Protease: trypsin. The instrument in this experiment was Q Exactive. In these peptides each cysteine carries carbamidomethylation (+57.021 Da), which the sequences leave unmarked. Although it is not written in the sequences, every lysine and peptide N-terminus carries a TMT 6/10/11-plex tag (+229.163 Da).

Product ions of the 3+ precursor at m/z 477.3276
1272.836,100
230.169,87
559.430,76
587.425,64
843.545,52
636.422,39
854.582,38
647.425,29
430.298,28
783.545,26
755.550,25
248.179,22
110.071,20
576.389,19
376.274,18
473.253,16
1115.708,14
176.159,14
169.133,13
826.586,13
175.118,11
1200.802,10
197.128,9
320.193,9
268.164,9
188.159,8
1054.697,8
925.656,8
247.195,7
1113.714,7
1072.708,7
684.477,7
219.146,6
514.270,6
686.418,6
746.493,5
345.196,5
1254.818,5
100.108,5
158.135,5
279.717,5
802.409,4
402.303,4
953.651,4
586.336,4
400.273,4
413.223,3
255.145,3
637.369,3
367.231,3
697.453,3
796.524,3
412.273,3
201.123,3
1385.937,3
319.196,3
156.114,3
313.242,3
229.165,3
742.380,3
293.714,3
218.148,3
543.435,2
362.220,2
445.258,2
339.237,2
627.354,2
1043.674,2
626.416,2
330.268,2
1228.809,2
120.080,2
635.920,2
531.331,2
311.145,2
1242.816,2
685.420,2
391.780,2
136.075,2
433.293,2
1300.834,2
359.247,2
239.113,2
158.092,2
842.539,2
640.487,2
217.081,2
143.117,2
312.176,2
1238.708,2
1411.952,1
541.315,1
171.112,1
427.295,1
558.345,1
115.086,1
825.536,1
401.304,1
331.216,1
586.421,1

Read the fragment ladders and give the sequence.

The precursor appears at m/z 477.3276 with charge 3+; its neutral mass is 1428.961 Da.

From the C-terminus, the y series, with water plus one proton (19.018) as its origin:
y1 376.274: +357.256 = K(+229.16)
y3 576.389: +200.115 = perhaps L/I + S, or T + V (order unknown)
y4 647.425: +71.036 = A
y5 746.493: +99.068 = V
y6 843.545: +97.052 = P
MH+ - last y ion: 586.42 = K(+229.16) with the terminal +229.16

Starting from a proton (1.007), the b series reads from the N-terminus:
b1 587.425: +586.418 = K(+229.16) with the terminal +229.16
b2 684.477: +97.052 = P
b3 783.545: +99.068 = V
b4 854.582: +71.037 = A
b5 953.651: +99.069 = V
b6 1054.697: +101.046 = T
Delta mass, final b ion to full peptide (MH+ minus water): 357.26 = K(+229.16)

Peptide: KPVAVTK | calculated mass: 1428.964 Da.

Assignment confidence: secure
Ions assigned:
- 376.274: y1
- 576.389: y3
- 647.425: y4
- 746.493: y5
- 843.545: y6
- 587.425: b1
- 684.477: b2
- 783.545: b3
- 854.582: b4
- 953.651: b5
- 1054.697: b6
- 359.247: y1-NH3
- 825.536: y6-H2O
- 559.430: a1
- 755.550: a3
- 826.586: a4
- 925.656: a5
- 268.164: int. PVA
- 367.231: int. PVAV
- 230.169: intact tag